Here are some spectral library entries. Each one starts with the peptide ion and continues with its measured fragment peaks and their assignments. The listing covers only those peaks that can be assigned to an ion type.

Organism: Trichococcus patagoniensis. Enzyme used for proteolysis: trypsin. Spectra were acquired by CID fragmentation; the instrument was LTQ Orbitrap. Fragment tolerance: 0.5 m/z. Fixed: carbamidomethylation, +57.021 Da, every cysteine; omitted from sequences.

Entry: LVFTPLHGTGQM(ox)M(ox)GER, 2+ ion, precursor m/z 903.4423
673.40	99	y12^2+
723.86	48	y13^2+
788.35	30	y14-18^2+
797.39	57	y14^2+
808.27	50	b7
809.38	9	b7 13C
865.30	10	b8
894.21	69	precursor-18^2+
998.23	100	y9
999.30	12	y9 13C
1135.31	45	y10
1281.36	24	b12-17
1282.33	10	b12-17 13C
P(correct): 99%

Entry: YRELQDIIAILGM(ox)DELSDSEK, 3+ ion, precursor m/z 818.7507
460.20	49	b7^2+ or y4-18
552.03	100	b9^2+
608.06	48	b10^2+
664.85	31	b11^2+
678.46	29	y6
693.33	23	b12^2+
888.67	61	b15^2+
1215.73	9	b10
P(correct): 98%

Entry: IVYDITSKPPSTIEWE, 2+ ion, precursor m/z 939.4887
334.12	8	y2
462.90	4	y3
705.22	7	b6
772.83	8	b14^2+
792.55	15	b7
833.16	12	y14^2+
861.12	7	y7
903.20	8	b8-17
904.17	4	b8-17 13C
920.24	100	b8
921.40	21	b8 13C
958.42	89	y8
1086.32	15	y9
1173.49	19	y10
1302.41	4	b12
1415.47	22	b13
1544.57	10	b14
P(correct): 99%